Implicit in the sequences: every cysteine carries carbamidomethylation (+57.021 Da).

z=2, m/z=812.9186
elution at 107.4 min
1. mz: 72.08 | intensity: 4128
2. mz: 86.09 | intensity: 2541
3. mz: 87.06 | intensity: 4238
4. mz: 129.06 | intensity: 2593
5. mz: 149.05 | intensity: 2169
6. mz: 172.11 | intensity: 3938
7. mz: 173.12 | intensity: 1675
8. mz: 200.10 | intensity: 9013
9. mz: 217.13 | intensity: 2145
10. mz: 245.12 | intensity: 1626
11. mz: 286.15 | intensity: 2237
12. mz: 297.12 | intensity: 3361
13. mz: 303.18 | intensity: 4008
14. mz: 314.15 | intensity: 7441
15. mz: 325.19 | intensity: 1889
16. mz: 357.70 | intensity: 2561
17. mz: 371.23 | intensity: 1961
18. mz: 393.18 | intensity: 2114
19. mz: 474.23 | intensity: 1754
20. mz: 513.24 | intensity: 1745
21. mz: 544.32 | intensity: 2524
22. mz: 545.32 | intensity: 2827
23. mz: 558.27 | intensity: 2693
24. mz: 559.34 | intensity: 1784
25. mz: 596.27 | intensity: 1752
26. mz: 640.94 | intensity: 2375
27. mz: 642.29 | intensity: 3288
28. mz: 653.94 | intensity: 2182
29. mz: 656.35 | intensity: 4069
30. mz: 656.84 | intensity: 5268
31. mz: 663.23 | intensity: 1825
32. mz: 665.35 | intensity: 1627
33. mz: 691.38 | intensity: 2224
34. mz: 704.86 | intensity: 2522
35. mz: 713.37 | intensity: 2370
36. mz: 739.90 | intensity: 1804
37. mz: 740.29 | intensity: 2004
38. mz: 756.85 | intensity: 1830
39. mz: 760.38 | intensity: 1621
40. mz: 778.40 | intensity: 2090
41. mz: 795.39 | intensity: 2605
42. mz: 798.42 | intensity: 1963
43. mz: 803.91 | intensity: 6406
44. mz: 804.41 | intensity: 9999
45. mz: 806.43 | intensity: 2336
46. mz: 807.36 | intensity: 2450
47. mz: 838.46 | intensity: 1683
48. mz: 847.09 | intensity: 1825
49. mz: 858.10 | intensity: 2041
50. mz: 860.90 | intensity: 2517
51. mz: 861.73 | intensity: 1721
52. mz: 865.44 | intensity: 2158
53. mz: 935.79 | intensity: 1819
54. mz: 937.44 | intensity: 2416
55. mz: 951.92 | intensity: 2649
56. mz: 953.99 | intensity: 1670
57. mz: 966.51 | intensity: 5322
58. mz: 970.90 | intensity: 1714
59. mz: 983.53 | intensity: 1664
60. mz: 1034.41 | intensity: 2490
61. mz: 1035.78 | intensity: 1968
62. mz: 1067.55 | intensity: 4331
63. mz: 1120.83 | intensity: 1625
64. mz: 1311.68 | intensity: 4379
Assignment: QANPFTQFFQLQR (confident, 99%)
Formula: C75H109N21O20
Error: +4.2 ppm
Matched intensity: 50%
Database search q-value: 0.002
Protein's organism: Haloferax mediterranei
Measured neutral mass: 1623.823 Da
Termini: one end was not made by the enzyme
Order not shown by the fragments: Q1-A2, P4-F5, Q10-L11, Q12-R13
What each peak is:
303.18 y2+
544.32 y4+
691.38 y5+
838.46 y6+
966.51 y7+
1067.55 y8+
1311.68 y10+
656.35 y10++
713.37 y11++
200.10 b2+
314.15 b3+
558.27 b5+
704.86 y11-NH3++
297.12 b3-NH3+
642.29 b6-NH3+
172.11 a2+
286.15 a3+
803.91 parent-H2O++
804.41 parent-NH3++
474.23 internal PFTQ
86.09 imm L/I
87.06 imm N

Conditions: Sample: Haloferax mediterranei ATCC 33500. Conditions of this sample: strain: R-4 (ATCC 33500); material: membrane fraction (detergent micelles); genotype: wild type; treatment: anaerobic with 50 mM nitrate (denitrifying); time: 6 days anaerobic incubation; medium: 20% salt water with 0.5% yeast extract; extract: Triton X-100 solubilised membrane proteins; method: reversed-phase peptide LC, positive ESI QTOF, Auto MS/MS. Enzyme: trypsin. Method used for fragmentation: CID.